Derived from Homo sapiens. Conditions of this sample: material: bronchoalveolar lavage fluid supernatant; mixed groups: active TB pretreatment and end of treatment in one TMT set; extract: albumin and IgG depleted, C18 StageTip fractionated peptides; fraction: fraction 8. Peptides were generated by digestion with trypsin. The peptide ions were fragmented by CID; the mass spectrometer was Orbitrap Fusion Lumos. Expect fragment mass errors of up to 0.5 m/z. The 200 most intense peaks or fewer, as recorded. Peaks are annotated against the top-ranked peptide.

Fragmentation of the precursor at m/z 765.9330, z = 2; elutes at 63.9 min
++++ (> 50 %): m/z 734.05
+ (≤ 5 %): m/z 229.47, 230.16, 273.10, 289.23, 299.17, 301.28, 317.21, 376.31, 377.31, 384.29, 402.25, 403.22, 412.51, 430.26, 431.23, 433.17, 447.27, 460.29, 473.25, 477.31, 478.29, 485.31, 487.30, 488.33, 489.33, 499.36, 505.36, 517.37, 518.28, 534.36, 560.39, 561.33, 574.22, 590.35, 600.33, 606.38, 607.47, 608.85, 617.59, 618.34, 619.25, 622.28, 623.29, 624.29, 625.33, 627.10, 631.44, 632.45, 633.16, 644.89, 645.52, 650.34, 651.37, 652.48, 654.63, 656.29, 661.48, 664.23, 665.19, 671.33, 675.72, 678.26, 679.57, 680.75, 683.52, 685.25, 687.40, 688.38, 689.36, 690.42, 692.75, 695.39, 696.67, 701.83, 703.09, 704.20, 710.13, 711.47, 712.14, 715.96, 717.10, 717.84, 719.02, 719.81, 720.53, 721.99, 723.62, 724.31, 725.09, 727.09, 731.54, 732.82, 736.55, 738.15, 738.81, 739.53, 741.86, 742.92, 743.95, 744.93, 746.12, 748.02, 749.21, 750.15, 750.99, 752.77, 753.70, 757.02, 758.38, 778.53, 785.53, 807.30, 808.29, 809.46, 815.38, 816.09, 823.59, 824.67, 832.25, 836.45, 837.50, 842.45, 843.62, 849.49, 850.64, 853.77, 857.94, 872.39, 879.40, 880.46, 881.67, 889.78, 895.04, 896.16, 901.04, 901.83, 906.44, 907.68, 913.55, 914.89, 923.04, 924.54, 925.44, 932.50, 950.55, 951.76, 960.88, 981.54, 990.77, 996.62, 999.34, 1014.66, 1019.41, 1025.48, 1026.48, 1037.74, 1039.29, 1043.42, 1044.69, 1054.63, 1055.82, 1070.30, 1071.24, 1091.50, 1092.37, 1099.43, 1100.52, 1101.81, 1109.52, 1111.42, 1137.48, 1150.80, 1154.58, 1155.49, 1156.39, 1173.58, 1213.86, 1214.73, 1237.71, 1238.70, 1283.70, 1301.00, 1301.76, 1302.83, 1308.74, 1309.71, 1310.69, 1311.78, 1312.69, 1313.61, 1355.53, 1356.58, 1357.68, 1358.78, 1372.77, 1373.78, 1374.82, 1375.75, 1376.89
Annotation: 689.36: b5, 757.02: precursor-H2O^2, 690.42: b5 iso1
Possible identities:
#1 (tmt)-SISTAFAM(ox)TK(tmt) (probable)
PTMs: a TMT 6/10/11-plex tag on the N-terminus, oxidation on M8 and a TMT 6/10/11-plex tag on K10
Formula: C62[13C]8H117N13[15N]2O20S
Calculated mass: 1529.8529 Da
Error: -1.0 ppm
Intensity explained: 3%
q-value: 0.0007
Peptide ends: one end was not made by the enzyme
Order taken from the database: S1-A5, F6-K10